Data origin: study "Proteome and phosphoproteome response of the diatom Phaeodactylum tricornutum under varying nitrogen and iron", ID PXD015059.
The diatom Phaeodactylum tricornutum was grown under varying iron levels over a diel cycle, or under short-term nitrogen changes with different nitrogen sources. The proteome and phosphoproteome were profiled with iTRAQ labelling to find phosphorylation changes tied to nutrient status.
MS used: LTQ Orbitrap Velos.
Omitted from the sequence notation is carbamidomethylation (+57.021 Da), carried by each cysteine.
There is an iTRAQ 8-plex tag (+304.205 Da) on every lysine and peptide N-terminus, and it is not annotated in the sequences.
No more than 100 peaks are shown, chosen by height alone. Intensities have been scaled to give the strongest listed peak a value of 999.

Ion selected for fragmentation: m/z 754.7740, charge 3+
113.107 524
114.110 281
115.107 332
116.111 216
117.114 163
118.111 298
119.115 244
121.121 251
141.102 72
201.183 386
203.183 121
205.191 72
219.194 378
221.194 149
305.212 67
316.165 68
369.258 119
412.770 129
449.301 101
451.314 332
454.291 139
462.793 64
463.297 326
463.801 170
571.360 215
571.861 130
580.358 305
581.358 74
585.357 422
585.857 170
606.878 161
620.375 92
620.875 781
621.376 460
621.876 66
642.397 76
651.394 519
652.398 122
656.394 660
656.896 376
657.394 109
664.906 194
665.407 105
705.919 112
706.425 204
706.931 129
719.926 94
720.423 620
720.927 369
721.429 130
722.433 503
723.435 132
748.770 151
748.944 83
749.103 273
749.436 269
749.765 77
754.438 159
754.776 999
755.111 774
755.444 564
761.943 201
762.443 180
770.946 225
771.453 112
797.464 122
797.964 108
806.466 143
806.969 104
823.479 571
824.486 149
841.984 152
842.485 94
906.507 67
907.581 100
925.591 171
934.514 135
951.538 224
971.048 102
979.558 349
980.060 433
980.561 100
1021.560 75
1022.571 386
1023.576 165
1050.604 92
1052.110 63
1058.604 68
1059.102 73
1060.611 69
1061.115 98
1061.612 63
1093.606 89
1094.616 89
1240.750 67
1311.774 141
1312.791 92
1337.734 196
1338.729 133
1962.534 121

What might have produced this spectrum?
  KSTPFAAQTAAEK (prob. 99%)

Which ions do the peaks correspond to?
- 113.107: reporter ion
- 114.110: reporter ion
- 115.107: reporter ion
- 116.111: reporter ion
- 117.114: reporter ion
- 118.111: reporter ion
- 119.115: reporter ion
- 121.121: reporter ion
- 305.212: whole tag
- 316.165: internal PFA
- 369.258: b1++
- 412.770: b2++
- 451.314: y1
- 454.291: b3-H2O++
- 463.297: b3++
- 463.801: b3++ isotope
- 580.358: y2
- 581.358: y2 isotope
- 585.357: b5++
- 585.857: b5++ isotope
- 620.875: b6++
- 621.376: b6++ isotope
- 621.876: b6++ 2nd isotope
- 651.394: y3
- 652.398: y3 isotope
- 656.394: b7++
- 656.896: b7++ isotope
- 657.394: b7++ 2nd isotope
- 720.423: b8++
- 720.927: b8++ isotope
- 721.429: b8++ 2nd isotope
- 722.433: y4
- 723.435: y4 isotope
- 748.770: parent-H2O+++
- 749.103: parent-NH3+++
- 749.436: parent-NH3+++ isotope
- 749.765: parent-NH3+++ 2nd isotope
- 754.776: parent+++
- 755.111: parent+++ isotope
- 755.444: parent+++ 2nd isotope
- 761.943: b9-H2O++
- 762.443: b9-H2O++ isotope
- 770.946: b9++
- 771.453: b9++ isotope
- 797.464: b10-H2O++
- 797.964: b10-H2O++ isotope
- 806.466: b10++
- 806.969: b10++ isotope
- 823.479: y5
- 824.486: y5 isotope
- 841.984: b11++
- 842.485: b11++ isotope
- 906.507: b12++
- 907.581: b3-H2O
- 925.591: b3
- 934.514: y6-NH3
- 951.538: y6
- 1022.571: y7
- 1023.576: y7 isotope
- 1093.606: y8
- 1094.616: y8 isotope
- 1240.750: b6
- 1311.774: b7
- 1312.791: b7 isotope
- 1337.734: y10
- 1338.729: y10 isotope

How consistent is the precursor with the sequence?
The deviation from the calculated m/z of 754.7789 is -6.4 ppm.

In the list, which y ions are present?
y1, y2, y3, y4, y5, y6, y7, y8 and y10.